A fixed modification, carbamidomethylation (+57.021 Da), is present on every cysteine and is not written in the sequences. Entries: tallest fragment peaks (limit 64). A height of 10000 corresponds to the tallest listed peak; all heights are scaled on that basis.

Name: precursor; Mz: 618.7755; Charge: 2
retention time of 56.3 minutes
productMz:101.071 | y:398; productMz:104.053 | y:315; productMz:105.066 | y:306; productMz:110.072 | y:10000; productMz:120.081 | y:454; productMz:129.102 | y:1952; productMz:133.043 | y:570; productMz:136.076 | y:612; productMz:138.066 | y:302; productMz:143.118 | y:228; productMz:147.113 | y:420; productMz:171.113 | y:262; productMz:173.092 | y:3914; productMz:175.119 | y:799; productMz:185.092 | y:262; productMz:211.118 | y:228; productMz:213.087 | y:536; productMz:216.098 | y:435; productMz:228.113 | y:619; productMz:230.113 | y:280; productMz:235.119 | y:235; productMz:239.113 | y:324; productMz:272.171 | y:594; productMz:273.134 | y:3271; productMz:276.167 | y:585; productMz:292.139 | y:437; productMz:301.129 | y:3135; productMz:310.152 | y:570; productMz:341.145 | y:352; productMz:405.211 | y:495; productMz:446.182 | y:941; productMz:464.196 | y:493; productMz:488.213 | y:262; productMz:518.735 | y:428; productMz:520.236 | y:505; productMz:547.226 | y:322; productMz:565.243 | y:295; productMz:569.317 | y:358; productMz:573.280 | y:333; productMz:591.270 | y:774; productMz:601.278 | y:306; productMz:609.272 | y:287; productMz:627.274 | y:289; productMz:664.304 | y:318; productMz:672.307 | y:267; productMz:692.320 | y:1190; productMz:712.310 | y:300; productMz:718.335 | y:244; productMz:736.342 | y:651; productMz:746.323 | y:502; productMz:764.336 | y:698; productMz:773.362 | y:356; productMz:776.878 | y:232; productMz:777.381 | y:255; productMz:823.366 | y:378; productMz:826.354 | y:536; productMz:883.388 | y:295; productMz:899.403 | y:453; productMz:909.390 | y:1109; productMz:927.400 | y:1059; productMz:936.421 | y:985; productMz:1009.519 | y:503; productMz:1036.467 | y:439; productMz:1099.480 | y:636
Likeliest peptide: HYYTFNTHPG
Assignment confidence: firm, 99%
Modifications: none | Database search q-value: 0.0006 | From protein: Macrophage-expressed gene 1 protein (Mpeg1, A1L314) | Termini: one end was not made by the enzyme | Stretches of unproven order: P9-G10
Fragment assignments: 110.072: imm H | 173.092: y2 | 273.134: a2 | 301.129: b2 | 909.390: b7-H2O | 927.400: b7 | 936.421: y8 | 446.182: b3-H2O | 1099.480: y9 | 136.076: imm Y | 310.152: y3 | 826.354: b6 | 464.196: b3 | 120.081: imm F | 899.403: a7 | 292.139: y3-H2O | 216.098: int(NT) | 773.362: y7 | 239.113: int(TH) | 547.226: b4-H2O | 712.310: b5 | 565.243: b4 | 672.307: y6 | 235.119: int(HP) | 211.118: int(TH-CO)

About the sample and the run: Sample source (organism): Mus musculus. Proteins were proteolysed with trypsin.